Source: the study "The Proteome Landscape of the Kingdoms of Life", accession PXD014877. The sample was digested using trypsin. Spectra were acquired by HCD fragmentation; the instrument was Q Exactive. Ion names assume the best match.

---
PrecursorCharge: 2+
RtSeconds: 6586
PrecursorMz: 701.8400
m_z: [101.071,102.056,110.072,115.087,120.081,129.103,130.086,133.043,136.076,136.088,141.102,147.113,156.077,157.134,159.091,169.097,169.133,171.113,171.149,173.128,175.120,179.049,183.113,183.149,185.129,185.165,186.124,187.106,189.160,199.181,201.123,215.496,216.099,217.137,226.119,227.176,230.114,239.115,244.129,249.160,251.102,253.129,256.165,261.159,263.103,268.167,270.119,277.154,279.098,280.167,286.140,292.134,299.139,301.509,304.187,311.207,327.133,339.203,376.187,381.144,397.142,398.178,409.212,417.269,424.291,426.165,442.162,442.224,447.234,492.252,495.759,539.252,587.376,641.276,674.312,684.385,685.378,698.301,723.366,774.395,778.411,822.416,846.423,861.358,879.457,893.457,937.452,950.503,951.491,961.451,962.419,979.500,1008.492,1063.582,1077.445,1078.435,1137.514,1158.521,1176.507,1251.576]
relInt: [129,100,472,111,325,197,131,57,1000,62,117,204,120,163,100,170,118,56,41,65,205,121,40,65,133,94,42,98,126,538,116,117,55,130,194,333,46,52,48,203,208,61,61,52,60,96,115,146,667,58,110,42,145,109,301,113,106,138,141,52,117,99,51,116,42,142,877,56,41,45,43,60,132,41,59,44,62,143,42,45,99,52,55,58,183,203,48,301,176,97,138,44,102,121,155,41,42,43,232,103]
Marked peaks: 270.119: y3 +HGG, 398.178: y5 +GA, 641.276: y7 +GW, 698.301: y8 +G, 861.358: y9 +Y, 962.419: y10 +T, 1077.445: y11 +D, 1176.507: y12 +V, 227.176: b2 +II, 199.181: a2, 110.072: imm. H, 136.076: imm. Y, 159.091: imm. W
Proposed sequence: IIVDTYGGWGAHGG [fairly high]
Theoretical neutral mass: 1401.6677 Da; Mass error: -1.6 ppm; Explained intensity: 25%; Backbone bonds with an ion: 8 of 13; Neutral mass: 1401.665 Da; Order not fixed by the main ion series: G8-W9, G10-A11, H12-G14